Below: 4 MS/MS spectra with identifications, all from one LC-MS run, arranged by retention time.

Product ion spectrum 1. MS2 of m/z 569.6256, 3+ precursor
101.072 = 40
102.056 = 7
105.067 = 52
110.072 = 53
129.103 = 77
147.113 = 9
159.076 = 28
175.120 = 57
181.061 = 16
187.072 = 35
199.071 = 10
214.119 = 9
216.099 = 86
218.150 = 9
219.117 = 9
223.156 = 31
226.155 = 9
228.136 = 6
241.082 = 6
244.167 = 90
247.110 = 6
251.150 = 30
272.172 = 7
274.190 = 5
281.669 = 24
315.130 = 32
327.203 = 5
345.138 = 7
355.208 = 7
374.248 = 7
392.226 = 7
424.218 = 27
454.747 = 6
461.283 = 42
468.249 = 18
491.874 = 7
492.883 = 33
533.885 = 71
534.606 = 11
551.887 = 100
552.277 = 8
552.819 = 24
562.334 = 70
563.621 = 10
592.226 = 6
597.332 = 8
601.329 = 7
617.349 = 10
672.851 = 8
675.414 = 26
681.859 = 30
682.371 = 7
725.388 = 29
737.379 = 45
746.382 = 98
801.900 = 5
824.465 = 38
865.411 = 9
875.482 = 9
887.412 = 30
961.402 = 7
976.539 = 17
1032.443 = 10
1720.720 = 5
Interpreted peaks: y13^2 746.382; b2 216.099; y5 562.334; y1 175.120; y13-18^2 737.379; y4 461.283; imm Q 101.072; y12^2 681.859; y6 675.414; y10^2 552.819; y5^2 281.669; y9 976.539; parent-18^3 563.621; b2-17 199.071; y11^2 617.349; b9 1032.443; y8 875.482; y12-18^2 672.851; y3 374.248; b3 345.138; imm E 102.056; b8 961.402; y14-17^2 801.900
Assignment: SQEEEKTEALTSAKR
Match probability: 99%
Could also be: nothing close
Monoisotopic mass: 1705.8483 Da

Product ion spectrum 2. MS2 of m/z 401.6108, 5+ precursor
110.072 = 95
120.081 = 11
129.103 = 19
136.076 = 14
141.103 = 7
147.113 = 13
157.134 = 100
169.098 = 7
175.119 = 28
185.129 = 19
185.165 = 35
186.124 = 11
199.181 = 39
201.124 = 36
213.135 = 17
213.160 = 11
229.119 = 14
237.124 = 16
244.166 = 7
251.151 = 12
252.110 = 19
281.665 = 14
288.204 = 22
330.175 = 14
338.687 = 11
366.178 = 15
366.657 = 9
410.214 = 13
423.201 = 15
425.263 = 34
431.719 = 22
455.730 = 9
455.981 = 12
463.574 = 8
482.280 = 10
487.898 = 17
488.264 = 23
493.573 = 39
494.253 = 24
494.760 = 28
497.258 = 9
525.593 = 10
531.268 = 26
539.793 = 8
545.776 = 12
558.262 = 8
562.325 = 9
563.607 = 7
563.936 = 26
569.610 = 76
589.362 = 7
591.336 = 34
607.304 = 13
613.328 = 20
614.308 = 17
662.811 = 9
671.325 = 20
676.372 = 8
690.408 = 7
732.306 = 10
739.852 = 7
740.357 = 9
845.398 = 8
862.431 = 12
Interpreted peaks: a2 157.134; imm H 110.072; y14^3 569.610; y12^3 493.573; internal ID-28 201.124; y3 425.263; y1 175.119; y13^3 531.268; y8^2 488.264; y7^2 431.719; y2 288.204; y11^2 671.325; b2 185.129; internal HN 252.110; y10^2 614.308; y3^2 213.135; y7-17^2 423.201; internal DLH 366.178; internal ID 229.119; y5-17^2 330.175; y4^2 281.665; y15^3 607.304; y7 862.431; internal LH 251.151; y9^2 545.776; y5^2 338.687; y4 562.325; y11-17^2 662.811; y12^2 isotope 740.357; y7-17 845.398; y5 676.372; y12^2 739.852
Assignment: ALIDLHNHDLGENHHLR
Match probability: 99%
Could also be: nothing close
Monoisotopic mass: 2003.0086 Da

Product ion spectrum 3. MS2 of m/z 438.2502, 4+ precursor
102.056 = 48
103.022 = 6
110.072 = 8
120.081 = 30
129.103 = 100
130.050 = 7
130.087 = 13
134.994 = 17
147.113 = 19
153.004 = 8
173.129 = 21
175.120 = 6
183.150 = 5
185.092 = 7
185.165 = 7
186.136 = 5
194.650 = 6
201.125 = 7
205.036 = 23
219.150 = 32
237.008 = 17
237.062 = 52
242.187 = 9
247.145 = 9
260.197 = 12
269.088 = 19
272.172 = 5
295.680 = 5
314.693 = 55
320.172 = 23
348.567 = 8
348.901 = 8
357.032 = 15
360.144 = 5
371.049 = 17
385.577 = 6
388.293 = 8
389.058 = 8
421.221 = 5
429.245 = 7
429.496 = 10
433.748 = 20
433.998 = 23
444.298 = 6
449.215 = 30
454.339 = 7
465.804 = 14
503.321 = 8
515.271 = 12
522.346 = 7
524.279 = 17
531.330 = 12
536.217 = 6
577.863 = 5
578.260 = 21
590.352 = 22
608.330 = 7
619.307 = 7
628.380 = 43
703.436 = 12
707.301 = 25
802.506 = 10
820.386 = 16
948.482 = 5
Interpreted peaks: y1-18 129.103; imm E 102.056; b3 449.215; b5 707.301; parent-17^4 433.998; b2 320.172; y5 590.352; b4 578.260; parent-18^4 433.748; y1 147.113; b8^2 524.279; b6 820.386; y8^2 465.804; y1-17 130.087; y2 260.197; y6 703.436; b8-18^2 515.271; y7 802.506; y2-18 242.187; y4 503.321; y9^3 isotope 348.901; y9^3 348.567; y3 388.293; internal IKVL 454.339; y9^2 522.346; y3^2 194.650; b7 948.482; y5^2 295.680; a3 421.221; y3-17^2 186.136; y10-18^2 577.863
Assignment: RYEEEIKVLSDKLK
Match probability: 99%
Could also be: nothing close
Monoisotopic mass: 1748.9672 Da

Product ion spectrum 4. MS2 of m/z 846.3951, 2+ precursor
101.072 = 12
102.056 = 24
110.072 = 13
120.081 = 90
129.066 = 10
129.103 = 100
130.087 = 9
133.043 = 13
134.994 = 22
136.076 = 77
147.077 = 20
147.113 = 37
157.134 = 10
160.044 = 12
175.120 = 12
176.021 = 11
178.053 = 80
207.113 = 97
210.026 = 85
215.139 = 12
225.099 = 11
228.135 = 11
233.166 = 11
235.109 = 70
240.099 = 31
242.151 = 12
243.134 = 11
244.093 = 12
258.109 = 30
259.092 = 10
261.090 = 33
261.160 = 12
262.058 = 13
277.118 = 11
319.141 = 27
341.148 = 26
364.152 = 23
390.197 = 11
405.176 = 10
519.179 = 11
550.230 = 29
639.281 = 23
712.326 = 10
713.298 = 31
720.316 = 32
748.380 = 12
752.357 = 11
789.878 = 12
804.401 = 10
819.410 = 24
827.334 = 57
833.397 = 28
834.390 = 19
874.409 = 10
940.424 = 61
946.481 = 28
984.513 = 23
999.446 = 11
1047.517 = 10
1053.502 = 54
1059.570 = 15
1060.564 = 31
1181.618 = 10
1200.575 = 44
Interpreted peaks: y1-18 129.103; a2 207.113; imm F 120.081; imm Y 136.076; b2 235.109; y7 940.424; y6 827.334; y8 1053.502; y9 1200.575; y1 147.113; y5 713.298; internal EQ-18 240.099; internal EQ 258.109; y4 550.230; imm E 102.056; b5 639.281; b3 364.152; imm C(cam) 133.043; internal FI 261.160; imm Q 101.072; internal NE 244.093; internal IN 228.135; internal FE 277.118; b6 752.357; y3 390.197; internal FI-28 233.166; internal FEQ 405.176; y1-17 130.087
Assignment: SFEQFIINYC(+57.02)NEK
Match probability: 99%
Could also be: nothing close
Monoisotopic mass: 1690.7661 Da

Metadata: This sample is of Homo sapiens origin. Experimental condition: strain: HUVEC; material: endothelial cell lysate immunoprecipitate; treatment: VEGF; time: 30 min; extract: control IP (mouse IgG); method: nanoLC-MS/MS Q Exactive, label-free DDA. Acquired with HCD fragmentation.